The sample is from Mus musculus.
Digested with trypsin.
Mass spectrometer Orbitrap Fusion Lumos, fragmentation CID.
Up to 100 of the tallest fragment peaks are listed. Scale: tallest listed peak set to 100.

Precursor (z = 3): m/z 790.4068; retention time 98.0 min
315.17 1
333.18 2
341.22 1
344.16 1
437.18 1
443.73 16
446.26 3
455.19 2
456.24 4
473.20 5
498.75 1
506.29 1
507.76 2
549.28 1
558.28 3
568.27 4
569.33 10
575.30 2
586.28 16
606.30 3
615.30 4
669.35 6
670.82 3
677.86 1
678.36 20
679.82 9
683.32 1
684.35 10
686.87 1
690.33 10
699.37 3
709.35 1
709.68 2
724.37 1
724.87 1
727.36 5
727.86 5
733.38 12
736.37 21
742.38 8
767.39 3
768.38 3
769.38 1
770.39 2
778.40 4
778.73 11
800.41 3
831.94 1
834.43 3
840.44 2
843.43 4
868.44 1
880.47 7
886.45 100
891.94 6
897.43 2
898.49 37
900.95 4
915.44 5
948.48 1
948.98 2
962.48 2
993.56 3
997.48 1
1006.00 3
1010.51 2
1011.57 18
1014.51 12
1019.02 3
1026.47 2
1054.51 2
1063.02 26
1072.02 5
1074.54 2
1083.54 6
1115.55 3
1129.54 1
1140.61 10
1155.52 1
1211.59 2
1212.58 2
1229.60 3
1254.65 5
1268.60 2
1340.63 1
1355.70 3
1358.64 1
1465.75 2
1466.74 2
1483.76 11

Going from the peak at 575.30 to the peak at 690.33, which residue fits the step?
Subtraction gives 115.03, which matches the residue mass of aspartate (D) (115.03).

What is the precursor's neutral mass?
2368.199 Da [(m/z − 1.00728) × 3].

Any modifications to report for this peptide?
No reportable modification.

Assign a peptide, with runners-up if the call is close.
LINDLDTIIENTQPVDELEGK - 0.99

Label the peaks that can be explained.
- y3-18, 315.17
- y3, 333.18
- b3, 341.22
- NTQ internal, 344.16
- y8(2+), 443.73
- y4, 446.26
- b4, 456.24
- ENTQ internal, 473.20
- y9-18(2+), 498.75
- y9(2+), 507.76
- y10-18(2+), 549.28
- y10(2+), 558.28
- b5, 569.33
- y5, 575.30
- y11-18(2+), 606.30
- y11(2+), 615.30
- y12-18(2+), 670.82
- y12(2+), 679.82
- PVDELE internal, 683.32
- b6, 684.35
- y6, 690.33
- y13-18(2+), 727.36
- y13-17(2+), 727.86
- y13(2+), 736.37
- b7-18, 767.39
- b7-17, 768.38
- y15-18(2+), 834.43
- y15(2+), 843.43
- y8-18, 868.44
- b8-18, 880.47
- y8, 886.45
- y16-18(2+), 891.94
- b8, 898.49
- y16(2+), 900.95
- y17-18(2+), 948.48
- y17-17(2+), 948.98
- b9-18, 993.56
- y9-17, 997.48
- y18-18(2+), 1006.00
- b9, 1011.57
- y9, 1014.51
- y19-18(2+), 1063.02
- y19(2+), 1072.02
- y10, 1115.55
- b10, 1140.61
- y11-18, 1211.59
- y11-17, 1212.58
- y11, 1229.60
- b11, 1254.65
- y12-18, 1340.63
- b12, 1355.70
- y12, 1358.64
- b13-18, 1465.75
- b13-17, 1466.74
- b13, 1483.76

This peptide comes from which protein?
Serine protease FAM111A (Fam111a, Q9D2L9), residues 237 to 257.

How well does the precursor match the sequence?
The error is -1.0 ppm relative to the theoretical m/z of 790.4076.

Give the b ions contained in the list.
b3, b4, b5, b6, b8, b9, b10, b11, b12 and b13.